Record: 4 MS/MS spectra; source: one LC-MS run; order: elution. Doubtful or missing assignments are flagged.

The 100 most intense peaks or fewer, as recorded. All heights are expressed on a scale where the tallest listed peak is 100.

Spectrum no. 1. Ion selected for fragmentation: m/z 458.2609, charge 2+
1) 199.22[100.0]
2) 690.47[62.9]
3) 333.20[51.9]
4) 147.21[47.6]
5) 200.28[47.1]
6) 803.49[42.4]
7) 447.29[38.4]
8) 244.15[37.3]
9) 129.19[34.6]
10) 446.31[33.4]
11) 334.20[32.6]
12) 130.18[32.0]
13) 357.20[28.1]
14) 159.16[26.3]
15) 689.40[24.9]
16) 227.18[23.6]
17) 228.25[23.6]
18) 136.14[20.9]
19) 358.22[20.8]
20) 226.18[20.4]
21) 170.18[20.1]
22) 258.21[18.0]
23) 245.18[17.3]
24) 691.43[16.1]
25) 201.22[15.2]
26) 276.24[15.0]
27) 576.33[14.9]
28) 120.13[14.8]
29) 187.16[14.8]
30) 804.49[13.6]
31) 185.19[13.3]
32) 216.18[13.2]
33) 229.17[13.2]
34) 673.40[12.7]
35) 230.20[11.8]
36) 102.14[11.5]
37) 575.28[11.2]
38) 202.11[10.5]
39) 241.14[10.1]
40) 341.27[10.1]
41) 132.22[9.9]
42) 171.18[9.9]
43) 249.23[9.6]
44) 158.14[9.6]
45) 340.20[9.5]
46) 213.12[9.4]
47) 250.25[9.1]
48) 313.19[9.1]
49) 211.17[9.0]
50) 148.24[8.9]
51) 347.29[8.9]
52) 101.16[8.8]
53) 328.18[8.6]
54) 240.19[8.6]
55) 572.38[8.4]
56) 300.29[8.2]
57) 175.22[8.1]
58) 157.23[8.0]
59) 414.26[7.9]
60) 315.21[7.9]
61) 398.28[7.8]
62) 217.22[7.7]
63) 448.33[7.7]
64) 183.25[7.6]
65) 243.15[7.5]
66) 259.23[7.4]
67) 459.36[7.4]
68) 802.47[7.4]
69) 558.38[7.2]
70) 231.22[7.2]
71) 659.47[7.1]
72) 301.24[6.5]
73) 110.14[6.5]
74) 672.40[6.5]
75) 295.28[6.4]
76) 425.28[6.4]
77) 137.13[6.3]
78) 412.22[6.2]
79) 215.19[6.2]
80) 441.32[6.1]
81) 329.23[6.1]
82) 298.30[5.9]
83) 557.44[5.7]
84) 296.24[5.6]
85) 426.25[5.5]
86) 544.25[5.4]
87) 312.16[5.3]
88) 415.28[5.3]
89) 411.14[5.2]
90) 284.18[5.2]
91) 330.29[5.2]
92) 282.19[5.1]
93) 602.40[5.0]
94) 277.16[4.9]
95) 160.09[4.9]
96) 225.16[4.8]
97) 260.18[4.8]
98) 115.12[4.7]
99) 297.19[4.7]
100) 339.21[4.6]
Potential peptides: {"ILNELGEK": "almost certain"}
Residues whose order the peaks leave open: none
Labelled peaks:
ion	m/z
y1	147.21
y2	276.24
y3	333.20
y4	446.31
y5	575.28
y6	689.40
y7	802.47
b2	227.18
b3	341.27
y1-H2O	129.19
y2-H2O	258.21
y3-H2O	315.21
y5-NH3	558.38
y6-NH3	672.40
a2	199.22
a3	313.19

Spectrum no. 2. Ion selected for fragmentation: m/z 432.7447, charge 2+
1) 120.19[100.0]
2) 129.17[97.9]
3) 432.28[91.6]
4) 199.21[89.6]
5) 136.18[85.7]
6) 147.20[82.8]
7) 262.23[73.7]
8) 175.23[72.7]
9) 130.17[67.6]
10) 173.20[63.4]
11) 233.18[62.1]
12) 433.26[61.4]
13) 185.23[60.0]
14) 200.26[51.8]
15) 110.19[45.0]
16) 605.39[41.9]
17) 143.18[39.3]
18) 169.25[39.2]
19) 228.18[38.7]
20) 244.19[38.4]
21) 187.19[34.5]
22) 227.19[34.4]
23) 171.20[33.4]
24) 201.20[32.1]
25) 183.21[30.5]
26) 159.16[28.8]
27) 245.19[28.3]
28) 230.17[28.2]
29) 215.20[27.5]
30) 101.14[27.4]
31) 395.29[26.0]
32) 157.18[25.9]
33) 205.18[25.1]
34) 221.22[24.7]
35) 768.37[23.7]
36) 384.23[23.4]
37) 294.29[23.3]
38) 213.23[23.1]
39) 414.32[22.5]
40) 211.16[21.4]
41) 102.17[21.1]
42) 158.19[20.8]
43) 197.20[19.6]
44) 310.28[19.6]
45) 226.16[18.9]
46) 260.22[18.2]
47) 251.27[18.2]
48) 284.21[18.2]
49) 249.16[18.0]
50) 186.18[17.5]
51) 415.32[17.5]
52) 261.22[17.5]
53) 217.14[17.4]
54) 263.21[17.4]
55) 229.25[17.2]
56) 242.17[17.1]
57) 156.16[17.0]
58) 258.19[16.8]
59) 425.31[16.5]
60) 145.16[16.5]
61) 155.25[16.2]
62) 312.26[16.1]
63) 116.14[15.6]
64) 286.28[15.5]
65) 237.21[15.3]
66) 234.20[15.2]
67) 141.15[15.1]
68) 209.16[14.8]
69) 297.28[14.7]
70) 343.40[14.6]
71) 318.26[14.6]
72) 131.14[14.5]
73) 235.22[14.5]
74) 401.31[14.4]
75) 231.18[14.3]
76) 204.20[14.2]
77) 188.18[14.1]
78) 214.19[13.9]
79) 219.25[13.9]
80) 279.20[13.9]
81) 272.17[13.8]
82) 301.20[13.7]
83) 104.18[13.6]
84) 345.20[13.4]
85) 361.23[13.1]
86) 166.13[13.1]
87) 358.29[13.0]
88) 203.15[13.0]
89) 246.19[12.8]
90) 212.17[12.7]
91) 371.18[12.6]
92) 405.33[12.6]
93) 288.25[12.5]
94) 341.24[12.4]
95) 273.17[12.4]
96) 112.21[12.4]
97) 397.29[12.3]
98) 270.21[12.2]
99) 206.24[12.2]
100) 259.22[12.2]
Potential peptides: no reliable match

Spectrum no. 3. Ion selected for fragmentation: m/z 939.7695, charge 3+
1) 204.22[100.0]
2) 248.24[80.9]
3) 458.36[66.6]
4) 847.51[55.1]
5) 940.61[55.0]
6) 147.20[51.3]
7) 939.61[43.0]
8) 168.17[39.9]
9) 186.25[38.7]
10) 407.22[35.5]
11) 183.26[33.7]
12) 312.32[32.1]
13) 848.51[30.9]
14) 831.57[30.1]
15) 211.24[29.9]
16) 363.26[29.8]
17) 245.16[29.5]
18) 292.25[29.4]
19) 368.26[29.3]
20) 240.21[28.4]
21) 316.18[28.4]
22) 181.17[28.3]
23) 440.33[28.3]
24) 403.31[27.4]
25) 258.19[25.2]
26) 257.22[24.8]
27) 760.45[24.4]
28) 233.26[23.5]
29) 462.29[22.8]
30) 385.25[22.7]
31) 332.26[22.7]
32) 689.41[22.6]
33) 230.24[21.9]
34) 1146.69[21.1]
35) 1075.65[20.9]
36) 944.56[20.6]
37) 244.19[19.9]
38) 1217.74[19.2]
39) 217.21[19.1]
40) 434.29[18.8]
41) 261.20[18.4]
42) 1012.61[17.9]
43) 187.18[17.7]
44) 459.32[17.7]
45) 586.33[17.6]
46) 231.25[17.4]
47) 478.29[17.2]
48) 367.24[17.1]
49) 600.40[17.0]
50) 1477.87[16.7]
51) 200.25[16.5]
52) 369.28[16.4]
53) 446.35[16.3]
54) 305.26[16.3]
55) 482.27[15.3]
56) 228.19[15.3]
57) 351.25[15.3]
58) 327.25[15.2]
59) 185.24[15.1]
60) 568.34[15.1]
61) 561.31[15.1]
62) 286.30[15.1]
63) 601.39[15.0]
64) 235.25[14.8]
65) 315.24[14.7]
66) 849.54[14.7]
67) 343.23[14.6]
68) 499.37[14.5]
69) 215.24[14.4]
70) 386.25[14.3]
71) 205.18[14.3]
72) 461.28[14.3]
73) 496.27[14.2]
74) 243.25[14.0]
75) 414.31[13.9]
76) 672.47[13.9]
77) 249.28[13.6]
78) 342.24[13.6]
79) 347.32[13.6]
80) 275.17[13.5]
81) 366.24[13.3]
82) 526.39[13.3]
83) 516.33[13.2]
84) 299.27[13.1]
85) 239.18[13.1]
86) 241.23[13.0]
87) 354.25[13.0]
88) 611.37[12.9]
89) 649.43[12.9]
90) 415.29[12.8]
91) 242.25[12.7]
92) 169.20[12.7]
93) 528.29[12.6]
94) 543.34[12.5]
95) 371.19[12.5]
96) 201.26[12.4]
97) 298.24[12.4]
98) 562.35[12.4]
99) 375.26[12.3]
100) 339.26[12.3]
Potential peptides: not identified

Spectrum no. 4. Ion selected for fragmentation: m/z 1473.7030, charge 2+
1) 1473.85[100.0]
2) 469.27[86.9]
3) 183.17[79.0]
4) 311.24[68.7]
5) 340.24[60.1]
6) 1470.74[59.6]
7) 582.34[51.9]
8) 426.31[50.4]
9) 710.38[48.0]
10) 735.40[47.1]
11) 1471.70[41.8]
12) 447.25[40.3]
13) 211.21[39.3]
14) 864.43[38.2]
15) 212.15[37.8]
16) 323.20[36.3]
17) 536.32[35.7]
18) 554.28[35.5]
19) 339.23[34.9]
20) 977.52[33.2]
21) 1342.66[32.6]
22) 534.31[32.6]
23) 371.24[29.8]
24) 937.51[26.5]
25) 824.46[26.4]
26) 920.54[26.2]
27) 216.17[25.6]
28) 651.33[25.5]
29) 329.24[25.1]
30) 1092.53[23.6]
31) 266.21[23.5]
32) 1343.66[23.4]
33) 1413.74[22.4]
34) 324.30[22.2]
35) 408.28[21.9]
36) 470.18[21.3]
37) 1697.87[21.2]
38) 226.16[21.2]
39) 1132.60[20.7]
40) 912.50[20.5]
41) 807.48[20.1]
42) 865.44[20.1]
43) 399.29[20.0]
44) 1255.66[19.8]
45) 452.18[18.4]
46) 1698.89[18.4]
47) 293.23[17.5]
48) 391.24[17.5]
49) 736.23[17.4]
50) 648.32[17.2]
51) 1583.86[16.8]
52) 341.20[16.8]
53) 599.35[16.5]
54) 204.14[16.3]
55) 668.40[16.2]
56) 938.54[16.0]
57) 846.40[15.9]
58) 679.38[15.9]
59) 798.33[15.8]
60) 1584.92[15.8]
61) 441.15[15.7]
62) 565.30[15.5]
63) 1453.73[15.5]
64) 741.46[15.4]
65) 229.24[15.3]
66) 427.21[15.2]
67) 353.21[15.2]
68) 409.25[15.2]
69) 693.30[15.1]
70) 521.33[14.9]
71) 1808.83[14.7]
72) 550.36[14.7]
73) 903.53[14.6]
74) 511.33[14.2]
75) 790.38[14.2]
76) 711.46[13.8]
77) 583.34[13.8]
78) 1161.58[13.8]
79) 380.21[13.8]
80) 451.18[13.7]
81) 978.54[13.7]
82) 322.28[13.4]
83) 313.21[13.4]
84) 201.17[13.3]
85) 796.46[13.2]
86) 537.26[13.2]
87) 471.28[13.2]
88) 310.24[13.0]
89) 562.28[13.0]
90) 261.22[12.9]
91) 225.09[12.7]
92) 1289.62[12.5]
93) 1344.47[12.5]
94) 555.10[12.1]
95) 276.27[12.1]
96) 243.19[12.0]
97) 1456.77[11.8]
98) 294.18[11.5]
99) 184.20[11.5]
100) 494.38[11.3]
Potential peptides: no confident match

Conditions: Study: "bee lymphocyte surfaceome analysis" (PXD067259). Species sampled: Apis mellifera. Conditions of this sample: material: hemocytes; extract: cell-surface tryptic shaving peptides. Peptides were produced with trypsin as the protease. Measured on Orbitrap Exploris 240 (HCD). Fragments were measured at unit resolution, so match them within 0.5 m/z.